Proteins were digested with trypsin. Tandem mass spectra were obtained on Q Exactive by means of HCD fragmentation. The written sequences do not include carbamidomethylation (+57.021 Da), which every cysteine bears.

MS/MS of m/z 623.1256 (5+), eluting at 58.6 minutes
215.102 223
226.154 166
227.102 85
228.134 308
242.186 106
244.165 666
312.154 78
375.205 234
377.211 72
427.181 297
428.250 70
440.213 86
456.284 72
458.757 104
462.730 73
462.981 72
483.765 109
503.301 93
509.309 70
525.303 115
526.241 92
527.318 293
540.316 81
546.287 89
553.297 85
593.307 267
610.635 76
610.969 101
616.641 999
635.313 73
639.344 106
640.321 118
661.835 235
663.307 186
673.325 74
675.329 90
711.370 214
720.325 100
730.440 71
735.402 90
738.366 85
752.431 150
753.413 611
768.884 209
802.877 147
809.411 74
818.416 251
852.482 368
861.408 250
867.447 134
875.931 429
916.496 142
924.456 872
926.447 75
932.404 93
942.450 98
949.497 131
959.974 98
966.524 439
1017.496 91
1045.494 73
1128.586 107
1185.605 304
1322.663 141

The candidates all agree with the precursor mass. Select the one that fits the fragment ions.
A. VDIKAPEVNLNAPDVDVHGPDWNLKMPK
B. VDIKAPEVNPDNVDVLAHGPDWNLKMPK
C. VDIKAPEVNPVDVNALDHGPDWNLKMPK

A, sequence VDIKAPEVNLNAPDVDVHGPDWNLKMPK.

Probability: 99%
Peak identities:
215.10  b2
226.15  y2-18
227.10  int(PE)
228.13  int(NL)
242.19  int(IK)
244.17  y2
312.15  int(PDV)
375.21  y3
377.21  b7^2
427.18  int(PDVD)
428.25  int(DIKA)
440.21  int(PEVN)
456.28  b4
458.76  y7^2
483.77  b9^2
503.30  y4
509.31  b5-18
527.32  b5
553.30  int(PEVNL)
593.31  y10^2
616.64  y16^3
640.32  y17^3
661.84  y11^2
663.31  int(PDVDVH)
711.37  y12^2
735.40  b7-18
753.41  b7
768.88  y13^2
809.41  y14-18^2
818.42  y14^2
852.48  b8
875.93  y15^2
924.46  y16^2
949.50  b9-17
959.97  y17^2
966.52  b9
1128.59  y9
1185.61  y10
1322.66  y11
Looks chimeric with: EAAIWELEER (2+, m/z 623.31): y4 546.29, y5 675.33, y6 861.41, b8 942.45